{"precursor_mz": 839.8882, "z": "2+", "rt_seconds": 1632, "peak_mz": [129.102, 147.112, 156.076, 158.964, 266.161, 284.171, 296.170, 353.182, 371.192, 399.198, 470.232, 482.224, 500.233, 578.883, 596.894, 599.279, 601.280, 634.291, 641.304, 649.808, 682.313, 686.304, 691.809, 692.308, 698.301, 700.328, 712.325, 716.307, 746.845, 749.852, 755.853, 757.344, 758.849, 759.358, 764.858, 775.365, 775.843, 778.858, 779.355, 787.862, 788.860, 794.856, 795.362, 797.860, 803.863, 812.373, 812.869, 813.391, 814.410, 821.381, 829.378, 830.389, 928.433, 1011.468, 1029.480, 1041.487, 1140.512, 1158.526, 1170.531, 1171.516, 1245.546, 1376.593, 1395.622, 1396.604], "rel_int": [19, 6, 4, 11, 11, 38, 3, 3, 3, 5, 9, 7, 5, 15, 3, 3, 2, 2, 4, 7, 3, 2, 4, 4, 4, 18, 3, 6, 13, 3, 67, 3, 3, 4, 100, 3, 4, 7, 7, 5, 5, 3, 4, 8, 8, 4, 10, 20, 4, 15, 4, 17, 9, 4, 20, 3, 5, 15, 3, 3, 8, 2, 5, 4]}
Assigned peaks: 129.10 -> y1-H2O | 147.11 -> y1 | 266.16 -> y2-H2O | 284.17 -> y2 | 399.20 -> y3 | 470.23 -> y4 | 599.28 -> y5 | 682.31 -> y6-H2O | 698.30 -> b11^2 | 700.33 -> y6 | 775.37 -> y12^2 | 928.43 -> y8 | 1011.47 -> y9-H2O | 1029.48 -> y9 | 1140.51 -> y10-H2O | 1158.53 -> y10
Proposed sequence: ETK[+162.0528]ETDITEADHK
ID confidence: 85%
Explained intensity: 28% | Neutral mass: 1677.762 Da

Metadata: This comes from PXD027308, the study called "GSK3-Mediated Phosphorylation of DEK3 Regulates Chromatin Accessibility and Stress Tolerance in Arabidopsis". Sample origin: Arabidopsis thaliana. Recorded for this sample: material: seedling nuclei; time: 10 days old; genotype: DEK3 T313D-GFP (phospho-mimic); treatment: GFP immunoprecipitation; extract: anti-GFP pull-down of cross-linked nuclear extract. Proteolytic enzyme: trypsin. Spectra from Q Exactive, fragmentation method HCD.